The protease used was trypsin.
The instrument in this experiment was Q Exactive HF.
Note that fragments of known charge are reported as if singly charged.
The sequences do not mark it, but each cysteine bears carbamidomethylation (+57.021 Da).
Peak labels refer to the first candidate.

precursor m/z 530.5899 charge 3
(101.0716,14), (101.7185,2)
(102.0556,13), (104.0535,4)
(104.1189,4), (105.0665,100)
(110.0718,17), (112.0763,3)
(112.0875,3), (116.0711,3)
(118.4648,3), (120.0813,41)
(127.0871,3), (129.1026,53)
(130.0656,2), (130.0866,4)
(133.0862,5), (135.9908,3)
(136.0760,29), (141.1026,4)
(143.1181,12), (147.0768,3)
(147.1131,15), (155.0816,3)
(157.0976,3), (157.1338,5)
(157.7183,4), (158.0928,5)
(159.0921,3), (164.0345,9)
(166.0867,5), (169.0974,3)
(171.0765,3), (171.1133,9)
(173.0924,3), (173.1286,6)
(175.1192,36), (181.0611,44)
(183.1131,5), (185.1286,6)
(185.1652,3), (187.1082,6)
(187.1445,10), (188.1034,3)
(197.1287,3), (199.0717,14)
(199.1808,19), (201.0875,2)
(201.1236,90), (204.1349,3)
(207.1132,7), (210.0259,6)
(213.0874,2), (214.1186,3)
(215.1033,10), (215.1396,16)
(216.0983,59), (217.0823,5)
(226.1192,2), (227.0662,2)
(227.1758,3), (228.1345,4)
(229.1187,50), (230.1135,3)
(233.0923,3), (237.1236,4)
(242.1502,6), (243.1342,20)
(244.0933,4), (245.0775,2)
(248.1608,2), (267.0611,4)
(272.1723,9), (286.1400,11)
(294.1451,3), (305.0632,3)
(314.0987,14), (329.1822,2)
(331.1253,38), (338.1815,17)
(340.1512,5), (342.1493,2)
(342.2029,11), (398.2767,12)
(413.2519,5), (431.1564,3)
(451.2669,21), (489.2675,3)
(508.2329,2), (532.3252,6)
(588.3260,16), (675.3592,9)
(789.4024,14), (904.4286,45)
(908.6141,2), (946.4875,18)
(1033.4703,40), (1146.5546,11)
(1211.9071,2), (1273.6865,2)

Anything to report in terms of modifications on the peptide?
No.

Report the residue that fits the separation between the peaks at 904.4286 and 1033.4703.
They sit 129.0417 apart, and that matches glutamate (E) (residue mass 129.0426).

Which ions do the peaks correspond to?
y1 +R (175.1192), y2 +Y (338.1815), y3 +L (451.2669), y4 +H (588.3260), y5 +S (675.3592), y6 +N (789.4024), y7 +D (904.4286), y8 +E (1033.4703), y9 +L (1146.5546), b2 +SQ (216.0983), b3 +D (331.1253), y1-NH3 (158.0928), y8-H2O^2 (508.2329), b2-NH3 (199.0717), b3-NH3 (314.0987), a2 (188.1034), int DLL (342.2029), imm. Q (101.0716), imm. E (102.0556), imm. H (110.0718), imm. R-NH3 (112.0875), imm. Y (136.0760)

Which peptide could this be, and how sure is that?
SQDLLEDNSHLYR (0.99)

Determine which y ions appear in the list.
y1, y2, y3, y4, y5, y6, y7, y8 and y9.

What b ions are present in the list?
b2 and b3.

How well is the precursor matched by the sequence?
Since the calculated m/z is 530.5900, the error works out to -0.2 ppm.

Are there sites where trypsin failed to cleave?
Zero missed sites.